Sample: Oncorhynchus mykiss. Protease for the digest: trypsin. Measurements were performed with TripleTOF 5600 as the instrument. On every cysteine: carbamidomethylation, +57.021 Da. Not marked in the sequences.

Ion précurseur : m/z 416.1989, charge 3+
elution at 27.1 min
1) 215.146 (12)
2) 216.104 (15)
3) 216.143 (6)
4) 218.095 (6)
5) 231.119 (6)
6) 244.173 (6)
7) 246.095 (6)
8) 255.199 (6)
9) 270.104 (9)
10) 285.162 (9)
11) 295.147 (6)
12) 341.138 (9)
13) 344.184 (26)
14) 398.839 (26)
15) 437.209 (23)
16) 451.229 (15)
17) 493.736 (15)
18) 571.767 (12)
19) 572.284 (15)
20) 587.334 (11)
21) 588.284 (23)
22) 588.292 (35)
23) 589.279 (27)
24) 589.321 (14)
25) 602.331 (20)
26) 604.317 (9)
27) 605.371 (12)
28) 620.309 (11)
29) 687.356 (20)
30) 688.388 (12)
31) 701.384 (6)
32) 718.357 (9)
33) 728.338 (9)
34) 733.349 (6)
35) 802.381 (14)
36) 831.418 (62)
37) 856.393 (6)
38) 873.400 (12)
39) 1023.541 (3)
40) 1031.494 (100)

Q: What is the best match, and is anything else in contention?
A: SQGTADVHFER
Match probability: 99%

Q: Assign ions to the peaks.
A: 451.229: y3; 588.292: y4; 687.356: y5; 344.184: y5 2+; 802.381: y6; 437.209: y7 2+; 1031.494: y9; 856.393: y7-NH3; 571.767: y10-NH3 2+

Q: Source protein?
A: RRM domain-containing protein (LOC110493654, A0A8C7QWR6), residues 153 to 163 (other genes whose proteins hold it: 3).

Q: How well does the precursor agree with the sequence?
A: Referenced to the computed m/z of 416.1985, the error is +0.8 ppm.